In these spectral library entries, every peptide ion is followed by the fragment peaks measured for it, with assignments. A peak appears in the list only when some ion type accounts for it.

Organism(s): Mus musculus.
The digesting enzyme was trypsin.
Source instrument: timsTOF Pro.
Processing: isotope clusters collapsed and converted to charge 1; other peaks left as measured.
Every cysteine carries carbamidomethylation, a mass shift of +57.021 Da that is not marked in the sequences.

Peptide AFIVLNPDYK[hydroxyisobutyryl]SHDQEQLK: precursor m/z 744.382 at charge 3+
261.161 (1) <internal FI>
332.196 (29) <b3>
403.268 (3) <a4>
431.265 (20) <b4>
517.300 (1) <y4>
544.349 (20) <b5>
641.367 (5) <b6-17>
645.349 (5) <y5>
658.394 (14) <b6>
667.852 (1) <b11^2+>
720.705 (2) <y17^3+>
760.374 (5) <y6>
778.877 (2) <y12-17^2+>
897.439 (2) <y7>
984.463 (1) <y8>
998.509 (1) <y16-17^2+>
1198.591 (3) <y9>
1361.682 (4) <y10>
1476.683 (3) <y11>
1573.745 (96) <y12>
1670.750 (3) <y13-17>
1687.795 (98) <y13>
1783.850 (2) <y14-17>
1800.874 (89) <y14>
1899.942 (100) <y15>
2013.026 (83) <y16>
2231.125 (59) <prec>
ID confidence: 90%

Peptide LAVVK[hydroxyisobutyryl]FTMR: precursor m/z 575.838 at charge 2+
284.195 (7) <b3>
306.162 (3) <y2>
413.277 (2) <internal VVK[hydroxyisobutyryl]>
434.246 (5) <y6^2+>
554.274 (42) <y4>
567.325 (5) <prec-17^2+>
597.399 (7) <b5>
744.457 (2) <b6>
768.406 (100) <y5>
827.502 (3) <b7-18>
845.516 (7) <b7>
849.455 (7) <y6-18>
867.474 (96) <y6>
948.533 (4) <y7-18>
966.542 (48) <y7>
1019.585 (13) <y8-18>
1037.587 (9) <y8>
ID confidence: 90%

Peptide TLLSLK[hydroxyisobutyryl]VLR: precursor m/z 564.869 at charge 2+
215.136 (6) <b2>
288.205 (5) <y2>
387.268 (9) <y3>
397.252 (4) <b4-18>
510.330 (7) <b5-18>
528.332 (6) <b5>
601.401 (43) <y4>
714.483 (15) <y5>
742.476 (5) <b6>
801.515 (57) <y6>
841.531 (3) <b7>
914.601 (100) <y7>
ID confidence: 90%